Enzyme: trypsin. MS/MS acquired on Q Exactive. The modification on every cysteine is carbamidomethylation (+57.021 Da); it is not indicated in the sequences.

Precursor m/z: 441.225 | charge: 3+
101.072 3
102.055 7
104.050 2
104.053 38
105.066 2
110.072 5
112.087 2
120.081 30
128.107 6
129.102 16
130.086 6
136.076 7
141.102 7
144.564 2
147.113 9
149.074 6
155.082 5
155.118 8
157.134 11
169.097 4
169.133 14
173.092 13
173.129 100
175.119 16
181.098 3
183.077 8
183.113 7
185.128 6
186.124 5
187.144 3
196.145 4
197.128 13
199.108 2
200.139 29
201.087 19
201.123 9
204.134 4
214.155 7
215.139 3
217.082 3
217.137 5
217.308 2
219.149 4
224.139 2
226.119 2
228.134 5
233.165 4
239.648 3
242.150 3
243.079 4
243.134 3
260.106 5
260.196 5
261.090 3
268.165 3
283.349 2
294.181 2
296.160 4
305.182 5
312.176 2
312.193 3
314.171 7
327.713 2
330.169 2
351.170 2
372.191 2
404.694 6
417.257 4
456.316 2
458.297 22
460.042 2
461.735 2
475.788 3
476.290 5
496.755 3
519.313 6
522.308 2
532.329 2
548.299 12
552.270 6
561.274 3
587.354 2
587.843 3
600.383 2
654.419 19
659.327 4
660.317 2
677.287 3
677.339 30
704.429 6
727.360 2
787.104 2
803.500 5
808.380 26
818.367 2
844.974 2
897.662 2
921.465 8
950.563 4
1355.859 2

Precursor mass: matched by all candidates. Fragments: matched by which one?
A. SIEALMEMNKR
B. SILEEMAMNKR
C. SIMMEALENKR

The answer is A, SIEALMEMNKR.

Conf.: 99%
Labelled peaks: y1 = 175.119, y3 = 417.257, y4 = 548.299, y5 = 677.339, y6 = 808.380, y6^2+ = 404.694, y7 = 921.465, y8^2+ = 496.755, y9^2+ = 561.274, b2 = 201.123, b3 = 330.169, y5-H2O = 659.327, y5-NH3 = 660.317, y9-H2O^2+ = 552.270, b2-H2O = 183.113, a2 = 173.129, internal IEA-H2O = 296.160, internal IEA = 314.171, imm E = 102.055, imm M = 104.053, imm R-NH3 = 112.087